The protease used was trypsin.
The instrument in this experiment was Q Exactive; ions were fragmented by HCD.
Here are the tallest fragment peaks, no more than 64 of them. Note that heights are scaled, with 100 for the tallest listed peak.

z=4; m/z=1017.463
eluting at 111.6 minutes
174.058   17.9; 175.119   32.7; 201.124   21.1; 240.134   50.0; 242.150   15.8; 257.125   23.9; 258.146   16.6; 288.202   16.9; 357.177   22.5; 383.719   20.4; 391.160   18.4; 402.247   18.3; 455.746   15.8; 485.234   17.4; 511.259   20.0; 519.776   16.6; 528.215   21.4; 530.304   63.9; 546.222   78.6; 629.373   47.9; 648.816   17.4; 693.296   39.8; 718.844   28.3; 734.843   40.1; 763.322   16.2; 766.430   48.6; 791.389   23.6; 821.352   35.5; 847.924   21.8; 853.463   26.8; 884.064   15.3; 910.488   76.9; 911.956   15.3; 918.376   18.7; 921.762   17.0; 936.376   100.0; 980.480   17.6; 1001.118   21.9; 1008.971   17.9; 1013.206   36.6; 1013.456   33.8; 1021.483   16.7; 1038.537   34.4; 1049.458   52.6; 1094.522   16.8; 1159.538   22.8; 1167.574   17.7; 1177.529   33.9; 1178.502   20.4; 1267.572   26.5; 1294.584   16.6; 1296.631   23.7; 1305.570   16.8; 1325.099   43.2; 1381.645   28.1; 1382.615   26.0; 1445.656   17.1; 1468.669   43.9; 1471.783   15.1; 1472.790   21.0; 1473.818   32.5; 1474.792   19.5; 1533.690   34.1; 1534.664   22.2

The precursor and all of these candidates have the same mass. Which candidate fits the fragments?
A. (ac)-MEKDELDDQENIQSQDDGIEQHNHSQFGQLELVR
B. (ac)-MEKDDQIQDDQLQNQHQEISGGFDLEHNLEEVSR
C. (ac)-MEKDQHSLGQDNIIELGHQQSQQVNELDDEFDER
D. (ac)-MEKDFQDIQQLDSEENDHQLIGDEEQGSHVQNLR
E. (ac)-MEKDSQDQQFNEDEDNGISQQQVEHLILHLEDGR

Choose D, (ac)-MEKDFQDIQQLDSEENDHQLIGDEEQGSHVQNLR.

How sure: 99%
Matched peaks: 174.058 (b1) | 175.119 (y1) | 240.134 (int EK-H2O) | 242.150 (int IQ) | 257.125 (int QQ) | 258.146 (int EK) | 288.202 (y2) | 357.177 (int QDI) | 383.719 (y6++) | 391.160 (int DFQ) | 402.247 (y3) | 455.746 (y8++) | 485.234 (int QDIQ) | 511.259 (y9-NH3++) | 519.776 (y9++) | 528.215 (b4-H2O) | 530.304 (y4) | 546.222 (b4) | 629.373 (y5) | 648.816 (y11++) | 693.296 (b5) | 734.843 (y13++) | 766.430 (y6) | 791.389 (y14++) | 821.352 (b6) | 847.924 (y15++) | 853.463 (y7) | 910.488 (y8) | 911.956 (y16++) | 918.376 (b7-H2O) | 936.376 (b7) | 980.480 (y17++) | 1013.206 (prec-NH3++++) | 1013.456 (prec-NH3++++ isotope) | 1038.537 (y9) | 1049.458 (b8) | 1159.538 (y20++) | 1167.574 (y10) | 1177.529 (b9) | 1178.502 (b19-NH3++) | 1267.572 (y22++) | 1296.631 (y11) | 1305.570 (b10) | 1325.099 (y23++) | 1381.645 (y24++) | 1445.656 (y25++) | 1468.669 (y13) | 1533.690 (b12)